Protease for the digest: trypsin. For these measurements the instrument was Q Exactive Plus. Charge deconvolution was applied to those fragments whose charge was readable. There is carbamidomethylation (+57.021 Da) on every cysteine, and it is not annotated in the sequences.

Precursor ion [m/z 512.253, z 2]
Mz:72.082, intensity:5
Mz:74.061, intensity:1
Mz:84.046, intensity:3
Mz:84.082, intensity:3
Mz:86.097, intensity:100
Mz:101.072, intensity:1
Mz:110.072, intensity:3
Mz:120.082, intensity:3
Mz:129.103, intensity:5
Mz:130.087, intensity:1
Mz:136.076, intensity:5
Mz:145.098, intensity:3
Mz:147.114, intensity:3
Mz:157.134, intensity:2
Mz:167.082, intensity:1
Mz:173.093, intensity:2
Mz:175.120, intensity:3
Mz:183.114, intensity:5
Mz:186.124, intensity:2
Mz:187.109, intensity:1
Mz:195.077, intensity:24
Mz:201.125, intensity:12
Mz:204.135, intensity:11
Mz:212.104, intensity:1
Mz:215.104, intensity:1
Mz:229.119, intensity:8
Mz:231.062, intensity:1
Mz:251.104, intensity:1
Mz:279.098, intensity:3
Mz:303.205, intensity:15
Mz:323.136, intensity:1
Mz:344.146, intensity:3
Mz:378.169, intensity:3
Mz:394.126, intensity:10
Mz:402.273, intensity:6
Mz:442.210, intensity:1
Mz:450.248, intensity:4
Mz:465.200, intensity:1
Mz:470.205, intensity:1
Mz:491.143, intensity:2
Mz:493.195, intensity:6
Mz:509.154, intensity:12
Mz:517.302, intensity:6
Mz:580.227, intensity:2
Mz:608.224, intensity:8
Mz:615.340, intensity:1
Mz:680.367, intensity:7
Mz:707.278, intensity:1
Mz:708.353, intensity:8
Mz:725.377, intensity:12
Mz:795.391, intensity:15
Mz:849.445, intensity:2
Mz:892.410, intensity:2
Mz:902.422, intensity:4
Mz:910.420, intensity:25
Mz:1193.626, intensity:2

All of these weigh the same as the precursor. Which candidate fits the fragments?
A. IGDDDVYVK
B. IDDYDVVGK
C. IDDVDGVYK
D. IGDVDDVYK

Select B (IDDYDVVGK). b and y ions matched to peaks: 2 for A, 10 for B, 6 for C and 2 for D.

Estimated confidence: 0.99
Interpreted peaks:
147.114,y1
204.135,y2
303.205,y3
402.273,y4
517.302,y5
680.367,y6
795.391,y7
910.420,y8
229.119,b2
344.146,b3
129.103,y1-H2O
130.087,y1-NH3
186.124,y2-H2O
187.109,y2-NH3
892.410,y8-H2O
201.125,a2
215.104,int DV
231.062,int DD
251.104,int DY-CO
279.098,int DY
378.169,int YDV
394.126,int DDY
493.195,int DYDV
509.154,int DDYD
72.082,immonium V
84.082,immonium K-NH3
86.097,immonium L/I
136.076,immonium Y